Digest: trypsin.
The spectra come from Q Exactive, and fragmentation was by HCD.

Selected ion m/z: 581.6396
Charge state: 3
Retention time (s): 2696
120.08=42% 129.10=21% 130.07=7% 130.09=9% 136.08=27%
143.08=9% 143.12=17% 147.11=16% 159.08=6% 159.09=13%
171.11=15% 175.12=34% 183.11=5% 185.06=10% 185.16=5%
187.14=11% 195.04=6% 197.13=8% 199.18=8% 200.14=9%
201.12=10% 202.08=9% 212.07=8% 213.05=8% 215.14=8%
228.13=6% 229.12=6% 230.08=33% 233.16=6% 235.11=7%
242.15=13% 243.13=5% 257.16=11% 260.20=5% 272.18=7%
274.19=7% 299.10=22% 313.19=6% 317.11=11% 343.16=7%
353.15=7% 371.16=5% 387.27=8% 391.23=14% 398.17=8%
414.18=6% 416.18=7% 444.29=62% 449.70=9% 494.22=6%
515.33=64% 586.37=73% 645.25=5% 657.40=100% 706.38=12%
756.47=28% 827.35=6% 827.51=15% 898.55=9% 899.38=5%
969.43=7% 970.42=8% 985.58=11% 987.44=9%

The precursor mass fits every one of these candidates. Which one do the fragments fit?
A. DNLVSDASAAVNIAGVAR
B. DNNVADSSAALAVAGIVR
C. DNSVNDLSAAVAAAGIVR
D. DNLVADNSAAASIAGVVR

Answer C: DNSVNDLSAAVAAAGIVR. The number of matched b and y ions is 4 for A, 6 for B, 16 for C and 4 for D.

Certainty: 0.99
Matched peaks: 143.08: internal AA; 143.12: internal AV-28; 159.08: internal SA; 171.11: internal AV; 175.12: y1; 183.11: internal LS-18; 201.12: internal LS; 202.08: a2; 212.07: b2-18; 213.05: b2-17; 229.12: internal DL; 230.08: b2; 242.15: internal AAV; 257.16: y2-17; 274.19: y2; 299.10: b3-18; 313.19: internal AAVA; 317.11: b3; 343.16: internal NDL; 387.27: y3; 398.17: b4-18; 416.18: b4; 444.29: y4; 515.33: y5; 586.37: y6; 645.25: b6; 657.40: y7; 756.47: y8; 827.35: b8-18; 827.51: y9; 898.55: y10; 899.38: b9-17; 969.43: b10-18; 970.42: b10-18 iso1; 985.58: y11; 987.44: b10